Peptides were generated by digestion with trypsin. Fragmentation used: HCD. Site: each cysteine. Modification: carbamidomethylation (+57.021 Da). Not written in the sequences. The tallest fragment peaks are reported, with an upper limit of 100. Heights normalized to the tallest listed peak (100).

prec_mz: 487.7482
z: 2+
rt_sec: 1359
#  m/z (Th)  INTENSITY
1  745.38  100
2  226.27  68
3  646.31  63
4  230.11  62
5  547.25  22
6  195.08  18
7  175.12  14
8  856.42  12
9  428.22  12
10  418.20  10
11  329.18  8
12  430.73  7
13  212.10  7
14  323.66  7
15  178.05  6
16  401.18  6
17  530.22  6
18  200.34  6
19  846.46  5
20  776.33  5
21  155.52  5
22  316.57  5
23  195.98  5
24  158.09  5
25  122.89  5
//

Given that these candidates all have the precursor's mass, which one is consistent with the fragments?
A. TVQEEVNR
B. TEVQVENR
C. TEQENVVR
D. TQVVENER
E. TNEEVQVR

D.

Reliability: high
Peak identities:
175.12,y1 +R
418.20,y3 +NE
547.25,y4 +E
646.31,y5 +V
323.66,y5 2+
745.38,y6 +V
230.11,b2 +TQ
329.18,b3 +V
158.09,y1-NH3
401.18,y3-NH3
530.22,y4-NH3
856.42,y7-NH3
428.22,y7-H2O 2+
212.10,b2-H2O